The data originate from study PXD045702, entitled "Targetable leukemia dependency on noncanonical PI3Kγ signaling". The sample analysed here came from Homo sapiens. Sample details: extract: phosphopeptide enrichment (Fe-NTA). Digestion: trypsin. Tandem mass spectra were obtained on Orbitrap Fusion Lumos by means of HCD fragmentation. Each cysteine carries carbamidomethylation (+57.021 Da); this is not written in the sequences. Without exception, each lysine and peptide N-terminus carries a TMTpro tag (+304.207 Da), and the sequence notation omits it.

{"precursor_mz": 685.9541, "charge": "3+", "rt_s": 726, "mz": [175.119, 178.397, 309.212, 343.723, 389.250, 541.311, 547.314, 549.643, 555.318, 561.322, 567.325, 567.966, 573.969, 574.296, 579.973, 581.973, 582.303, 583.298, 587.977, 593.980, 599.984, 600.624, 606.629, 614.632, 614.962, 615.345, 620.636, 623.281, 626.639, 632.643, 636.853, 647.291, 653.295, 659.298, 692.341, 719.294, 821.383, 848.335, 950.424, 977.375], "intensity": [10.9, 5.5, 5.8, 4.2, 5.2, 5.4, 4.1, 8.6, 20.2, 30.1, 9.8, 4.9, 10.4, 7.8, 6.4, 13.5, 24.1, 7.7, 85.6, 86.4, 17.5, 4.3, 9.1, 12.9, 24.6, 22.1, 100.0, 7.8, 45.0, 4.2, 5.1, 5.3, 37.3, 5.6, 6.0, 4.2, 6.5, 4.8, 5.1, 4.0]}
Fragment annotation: 175.119 y1, 821.383 b4, 692.341 b3, 950.424 b5, 848.335 y7, 719.294 y6, 977.375 y8
Sequences that fit:
* EEEEEEEEDQEGDR | 90%
Elemental formula: C74[13C]7H123N19[15N]2O41
Precursor mass error: +2.1 ppm
Bond coverage: 7 of 13
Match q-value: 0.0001
Protein: Periodic tryptophan protein 2 homolog (PWP2, Q15269)
Residues: 240-253